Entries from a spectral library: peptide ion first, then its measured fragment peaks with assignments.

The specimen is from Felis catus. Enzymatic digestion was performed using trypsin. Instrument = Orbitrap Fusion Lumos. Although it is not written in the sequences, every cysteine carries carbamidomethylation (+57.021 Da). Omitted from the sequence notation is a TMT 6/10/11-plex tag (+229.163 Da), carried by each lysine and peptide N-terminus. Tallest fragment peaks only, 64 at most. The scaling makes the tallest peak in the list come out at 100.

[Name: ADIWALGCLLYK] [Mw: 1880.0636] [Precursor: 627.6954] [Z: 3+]
(110.071,13),
(120.080,25),
(136.076,20) Y immonium,
(183.112,8),
(199.180,10),
(230.170,34) cleaved tag,
(240.134,18),
(254.150,12),
(267.312,9),
(283.985,9),
(315.261,9),
(343.254,18),
(351.203,13),
(358.228,9),
(369.210,11),
(376.276,58) y_1,
(392.580,8),
(397.722,100),
(402.490,9),
(403.627,8),
(404.802,8),
(416.237,20) b_2,
(440.266,54),
(454.262,17),
(456.339,14),
(473.331,13),
(495.288,22),
(513.360,28),
(526.272,14),
(529.318,25) b_3,
(539.340,86) y_2,
(570.384,16),
(584.397,11),
(599.409,24),
(603.401,13),
(608.373,15),
(612.429,26),
(652.423,55) y_3,
(670.408,14),
(677.396,11),
(714.890,9),
(715.400,33) b_4,
(737.414,15),
(765.509,15) y_4,
(786.435,95) b_5,
(794.438,22),
(797.472,9),
(798.526,11),
(814.488,27),
(817.486,12),
(818.479,10),
(880.424,10),
(885.559,10),
(899.519,30) b_6,
(907.519,20),
(913.558,12),
(916.550,14),
(956.548,19) b_7,
(982.554,10) y_6,
(1025.559,17),
(1041.579,11),
(1090.942,11),
(1116.568,12) b_8,
(1778.026,10)
$$$$
Confidence in the match: 99%